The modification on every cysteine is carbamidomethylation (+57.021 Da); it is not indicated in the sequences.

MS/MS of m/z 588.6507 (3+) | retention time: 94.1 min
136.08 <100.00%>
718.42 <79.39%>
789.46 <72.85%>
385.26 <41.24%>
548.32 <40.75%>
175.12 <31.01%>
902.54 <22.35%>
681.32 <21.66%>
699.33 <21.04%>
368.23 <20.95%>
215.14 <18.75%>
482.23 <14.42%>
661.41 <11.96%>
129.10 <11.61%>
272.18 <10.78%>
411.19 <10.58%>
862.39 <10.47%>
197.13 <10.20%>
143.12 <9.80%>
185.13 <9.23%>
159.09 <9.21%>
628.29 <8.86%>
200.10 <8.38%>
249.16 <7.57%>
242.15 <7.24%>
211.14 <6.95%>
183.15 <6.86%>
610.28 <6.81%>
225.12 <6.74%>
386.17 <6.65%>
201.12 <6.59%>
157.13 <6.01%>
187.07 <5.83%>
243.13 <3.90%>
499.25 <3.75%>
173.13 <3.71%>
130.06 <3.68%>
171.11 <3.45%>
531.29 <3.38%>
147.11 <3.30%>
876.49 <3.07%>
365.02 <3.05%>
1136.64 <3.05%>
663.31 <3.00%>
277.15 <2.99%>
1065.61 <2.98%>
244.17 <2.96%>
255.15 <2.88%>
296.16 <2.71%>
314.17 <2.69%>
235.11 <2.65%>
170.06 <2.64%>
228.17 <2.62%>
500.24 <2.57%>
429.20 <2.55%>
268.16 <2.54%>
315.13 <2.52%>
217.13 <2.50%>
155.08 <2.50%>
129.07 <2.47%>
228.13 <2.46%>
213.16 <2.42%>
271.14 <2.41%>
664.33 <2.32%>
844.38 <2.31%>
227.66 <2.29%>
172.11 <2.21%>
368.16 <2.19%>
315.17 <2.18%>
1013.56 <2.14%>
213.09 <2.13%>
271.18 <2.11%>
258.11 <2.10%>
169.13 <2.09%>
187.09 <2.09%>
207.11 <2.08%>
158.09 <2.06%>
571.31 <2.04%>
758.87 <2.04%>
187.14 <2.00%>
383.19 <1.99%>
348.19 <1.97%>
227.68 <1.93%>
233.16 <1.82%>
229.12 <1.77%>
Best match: ELADAQAYLAGLYPLR 99%
Modifications: none
Elemental formula: C81H126N20O24
Theoretical neutral mass: 1762.9254 Da
Matched intensity: 84%
Backbone bonds with an ion: 13 of 15
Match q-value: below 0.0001
Species: Myxococcus xanthus
Precursor neutral mass: 1762.930 Da
Explained peaks:
129.07: int. AG
136.08: imm(Y)
143.12: int. GL-CO
157.13: int. LA-CO
158.09: y1-NH3
171.11: int. GL
172.11: int. AQ-CO
175.12: y1
183.15: int. PL-CO
185.13: int. LA
187.07: int. AD
200.10: int. AQ
207.11: int. AY-CO
211.14: int. PL
215.14: a2
225.12: b2-H2O
235.11: int. AY
242.15: int. LAG
243.13: b2
249.16: int. YL-CO
258.11: int. ADA
271.14: int. AQA
271.18: y2-NH3
277.15: int. YL
296.16: b3-H2O
314.17: b3
315.13: int. DAQ
348.19: int. AYL
368.23: y3-NH3
385.26: y3
386.17: int. ADAQ
411.19: b4-H2O
429.20: b4
482.23: b5-H2O
500.24: b5
531.29: y4-NH3
548.32: y4
610.28: b6-H2O
628.29: b6
661.41: y5
681.32: b7-H2O
699.33: b7
718.42: y6
789.46: y7
844.38: b8-H2O
862.39: b8
902.54: y8
1065.61: y9
1136.64: y10

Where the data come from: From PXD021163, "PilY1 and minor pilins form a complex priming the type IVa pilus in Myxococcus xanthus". The origin of the sample is Myxococcus xanthus DK 1622. Sample details: strain: DK1622 derivative. Peptides were produced with trypsin as the protease. What were the spectra measured on? Q Exactive.